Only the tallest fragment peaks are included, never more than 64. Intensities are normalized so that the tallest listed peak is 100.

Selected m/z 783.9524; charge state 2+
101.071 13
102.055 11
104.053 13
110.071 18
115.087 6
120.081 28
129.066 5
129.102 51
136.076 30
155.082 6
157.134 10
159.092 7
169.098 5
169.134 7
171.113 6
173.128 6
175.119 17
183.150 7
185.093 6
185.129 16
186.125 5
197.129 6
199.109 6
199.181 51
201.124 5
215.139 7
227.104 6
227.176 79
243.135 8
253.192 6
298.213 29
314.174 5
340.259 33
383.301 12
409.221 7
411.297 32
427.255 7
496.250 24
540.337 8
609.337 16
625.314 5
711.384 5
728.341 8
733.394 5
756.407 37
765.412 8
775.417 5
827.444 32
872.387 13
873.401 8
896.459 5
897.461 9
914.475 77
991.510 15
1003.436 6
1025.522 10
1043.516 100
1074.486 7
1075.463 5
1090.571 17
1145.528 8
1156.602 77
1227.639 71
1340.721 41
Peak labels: 102.055 -> immonium E, 120.081 -> immonium F, 136.076 -> immonium Y, 157.134 -> int(LA-28), 173.128 -> int(LS-28), 175.119 -> y1, 185.129 -> int(LA), 199.181 -> a2, 201.124 -> int(LS), 215.139 -> int(LE-28), 227.176 -> b2, 243.135 -> int(LE), 298.213 -> int(LLA), 314.174 -> int(ALE), 340.259 -> b3, 383.301 -> a4, 409.221 -> y3, 411.297 -> b4, 427.255 -> int(LALE), 496.250 -> y4, 609.337 -> y5, 756.407 -> y6, 827.444 -> y7, 896.459 -> y8-18, 914.475 -> y8, 1043.516 -> y9, 1156.602 -> y10, 1227.639 -> y11, 1340.721 -> y12
ID: ILLALESAFLSAYR
P(correct): 99%
Error: +5.4 ppm; Intensity explained: 73%; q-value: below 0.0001; Species: Akkermansia muciniphila; Measured neutral mass: 1565.890 Da; Order not shown by the fragments: A12-Y13

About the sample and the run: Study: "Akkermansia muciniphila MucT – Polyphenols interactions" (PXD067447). The sample derives from Akkermansia muciniphila ATCC BAA-835. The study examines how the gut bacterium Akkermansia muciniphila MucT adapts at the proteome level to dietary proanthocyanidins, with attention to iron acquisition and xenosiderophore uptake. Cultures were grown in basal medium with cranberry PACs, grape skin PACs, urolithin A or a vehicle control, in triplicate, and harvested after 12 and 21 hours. Sample details: strain: MucT (ATCC BAA-835); material: cells; medium: basal medium; treatment: vehicle control; time: 12 h. The digesting enzyme was trypsin. Acquired on Orbitrap Exploris 480 with HCD.